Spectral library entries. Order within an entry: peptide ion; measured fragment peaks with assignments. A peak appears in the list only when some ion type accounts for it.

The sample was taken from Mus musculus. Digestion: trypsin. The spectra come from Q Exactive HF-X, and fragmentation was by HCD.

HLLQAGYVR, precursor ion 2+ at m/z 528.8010
MZ=84.045|INT=0.207 "imm(Q-NH3)"
MZ=86.097|INT=0.706 "imm(L/I)"
MZ=101.072|INT=0.154 "imm(Q)"
MZ=110.072|INT=1.000 "imm(H)"
MZ=112.087|INT=0.178 "imm(R-NH3)"
MZ=136.076|INT=0.136 "imm(Y)"
MZ=157.109|INT=0.157 "y1-H2O"
MZ=158.092|INT=0.165 "y1-NH3"
MZ=175.119|INT=0.527 "y1"
MZ=223.155|INT=0.683 "a2"
MZ=251.150|INT=0.649 "b2"
MZ=346.226|INT=0.149 "b3-H2O"
MZ=494.277|INT=0.116 "y4"
MZ=565.315|INT=0.122 "y5"
MZ=693.369|INT=0.147 "y6"
MZ=806.452|INT=0.439 "y7"
MZ=919.543|INT=0.146 "y8"
Match confidence: 0.99

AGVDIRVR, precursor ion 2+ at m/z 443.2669
MZ=72.081|INT=0.593 "imm(V)"
MZ=86.097|INT=0.297 "imm(L/I)"
MZ=129.066|INT=0.048 "b2"
MZ=175.119|INT=0.244 "y1"
MZ=228.134|INT=0.047 "b3"
MZ=272.190|INT=1.000 "y4++"
MZ=274.186|INT=0.046 "y2"
MZ=329.703|INT=0.055 "y5++"
MZ=343.162|INT=0.073 "b4"
MZ=379.238|INT=0.043 "y6++"
MZ=407.750|INT=0.092 "y7++"
MZ=413.261|INT=0.055 "y3-NH3"
MZ=526.345|INT=0.052 "y4-NH3"
MZ=641.373|INT=0.091 "y5-NH3"
Match confidence: 0.99